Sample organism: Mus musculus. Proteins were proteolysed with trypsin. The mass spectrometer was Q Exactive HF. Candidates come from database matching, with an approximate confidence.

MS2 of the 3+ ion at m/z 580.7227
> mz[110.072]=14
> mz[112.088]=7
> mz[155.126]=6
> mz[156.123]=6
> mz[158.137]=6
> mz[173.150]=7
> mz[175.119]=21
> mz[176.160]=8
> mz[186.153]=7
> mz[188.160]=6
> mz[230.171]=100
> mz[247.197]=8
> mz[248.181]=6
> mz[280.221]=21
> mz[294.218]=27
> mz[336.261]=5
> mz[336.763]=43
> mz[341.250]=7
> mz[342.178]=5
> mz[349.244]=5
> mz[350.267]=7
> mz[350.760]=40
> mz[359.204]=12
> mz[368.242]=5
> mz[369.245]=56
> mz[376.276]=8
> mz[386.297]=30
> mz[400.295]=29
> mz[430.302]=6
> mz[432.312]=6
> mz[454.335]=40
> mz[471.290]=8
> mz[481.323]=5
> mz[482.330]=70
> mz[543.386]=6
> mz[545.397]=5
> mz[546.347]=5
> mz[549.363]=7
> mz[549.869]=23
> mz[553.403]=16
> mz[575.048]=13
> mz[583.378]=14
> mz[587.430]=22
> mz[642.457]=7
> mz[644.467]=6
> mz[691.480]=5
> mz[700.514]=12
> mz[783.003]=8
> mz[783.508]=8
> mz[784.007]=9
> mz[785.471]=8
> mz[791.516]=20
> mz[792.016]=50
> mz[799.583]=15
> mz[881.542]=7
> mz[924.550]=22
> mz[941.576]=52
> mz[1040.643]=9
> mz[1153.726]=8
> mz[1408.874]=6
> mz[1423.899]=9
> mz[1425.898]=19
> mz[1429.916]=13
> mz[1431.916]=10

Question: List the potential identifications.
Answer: [+229.1629]-K[+229.1629]IVPQK[+229.1629]PSR
Reliability: 0.99

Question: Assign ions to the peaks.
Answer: 175.119 (y1); 359.204 (y3); 941.576 (y6); 471.290 (y6²⁺); 1040.643 (y7); 1153.726 (y8); 587.430 (b1); 294.218 (b1²⁺); 700.514 (b2); 350.760 (b2²⁺); 799.583 (b3); 400.295 (b3²⁺); 691.480 (b6²⁺); 342.178 (y3-NH3); 924.550 (y6-NH3); 575.048 (precursor-NH3³⁺); 583.378 (internal PQK[+229.1629]); 112.088 (imm R-NH3); 230.171 (whole tag)

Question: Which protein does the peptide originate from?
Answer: Titin (Ttn, A2ASS6), residues 10098 to 10106.